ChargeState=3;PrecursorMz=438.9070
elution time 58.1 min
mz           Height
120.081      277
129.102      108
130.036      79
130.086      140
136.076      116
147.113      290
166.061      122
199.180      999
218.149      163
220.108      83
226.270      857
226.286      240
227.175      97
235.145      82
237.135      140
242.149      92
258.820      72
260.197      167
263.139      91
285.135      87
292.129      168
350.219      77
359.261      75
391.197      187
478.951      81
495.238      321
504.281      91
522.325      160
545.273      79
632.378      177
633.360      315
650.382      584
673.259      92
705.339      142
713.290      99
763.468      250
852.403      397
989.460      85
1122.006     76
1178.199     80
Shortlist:
  LLVHFSEGDVAK [0.99]
Mass error: +0.9 ppm
Explained intensity: 40%
Protein match: Large ribosomal subunit protein bL25 beta domain-containing protein (CHLRE_02g081450v5, A0A2K3E0K7)
Neutral mass: 1313.699 Da
Fragment ions: {"120.081": "imm. F", "129.102": "y1-H2O", "130.086": "y1-NH3", "147.113": "y1", "199.180": "a2", "218.149": "y2", "227.175": "b2", "350.219": "int. LVH", "495.238": "y9²⁺", "705.339": "y7", "852.403": "y8", "989.460": "y9"}

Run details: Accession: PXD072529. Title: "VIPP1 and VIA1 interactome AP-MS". Species in the dataset: Synechocystis sp. PCC 6803 and Chlamydomonas reinhardtii. Sample details: extract: co-immunoprecipitation eluate, in-gel trypsin digest. Digestion protease: trypsin. Fragmented using HCD.